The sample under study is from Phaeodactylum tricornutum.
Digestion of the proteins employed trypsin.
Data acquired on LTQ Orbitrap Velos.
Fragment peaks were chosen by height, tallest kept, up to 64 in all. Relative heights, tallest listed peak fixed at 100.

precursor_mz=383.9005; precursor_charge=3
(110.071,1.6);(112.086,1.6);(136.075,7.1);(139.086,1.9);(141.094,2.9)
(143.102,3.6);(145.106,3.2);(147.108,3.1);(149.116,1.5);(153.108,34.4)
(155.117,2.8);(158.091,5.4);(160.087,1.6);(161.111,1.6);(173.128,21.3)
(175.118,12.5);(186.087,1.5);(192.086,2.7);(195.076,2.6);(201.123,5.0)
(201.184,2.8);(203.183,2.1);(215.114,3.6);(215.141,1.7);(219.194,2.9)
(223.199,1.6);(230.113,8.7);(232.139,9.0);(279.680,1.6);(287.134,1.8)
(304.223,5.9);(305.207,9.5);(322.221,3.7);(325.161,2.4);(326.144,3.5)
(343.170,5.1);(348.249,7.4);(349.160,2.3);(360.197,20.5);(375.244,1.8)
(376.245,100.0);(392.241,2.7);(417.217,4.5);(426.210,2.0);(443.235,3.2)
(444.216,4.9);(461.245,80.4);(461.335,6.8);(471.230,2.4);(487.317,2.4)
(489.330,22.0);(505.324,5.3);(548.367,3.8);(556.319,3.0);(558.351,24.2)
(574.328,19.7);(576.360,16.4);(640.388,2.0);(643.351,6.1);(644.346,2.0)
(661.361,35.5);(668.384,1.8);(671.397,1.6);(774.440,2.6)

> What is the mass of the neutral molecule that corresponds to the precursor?
First m/z − 1.00728, then × 3: 1148.680 Da.

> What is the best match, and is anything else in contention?
[+304.2054]-ALSITQGR
Confidence in the match: 99%

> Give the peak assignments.
175.118 -> y(1) | 232.139 -> y(2) | 360.197 -> y(3) | 461.245 -> y(4) | 574.328 -> y(5) | 661.361 -> y(6) | 774.440 -> y(7) | 376.245 -> b(1) | 489.330 -> b(2) | 576.360 -> b(3) | 158.091 -> y(1)-NH3 | 215.114 -> y(2)-NH3 | 343.170 -> y(3)-NH3 | 443.235 -> y(4)-H2O | 444.216 -> y(4)-NH3 | 556.319 -> y(5)-H2O | 643.351 -> y(6)-H2O | 558.351 -> b(3)-H2O | 348.249 -> a(1) | 461.335 -> a(2) | 548.367 -> a(3) | 173.128 -> int. LS-CO | 186.087 -> int. QG | 201.123 -> int. LS | 230.113 -> int. TQ | 287.134 -> int. TQG | 112.086 -> immonium R-NH3

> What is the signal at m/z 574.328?
Ion: y(5). m/z: 574.328. Corresponds to the last 5 residues (ITQGR), charge 1+.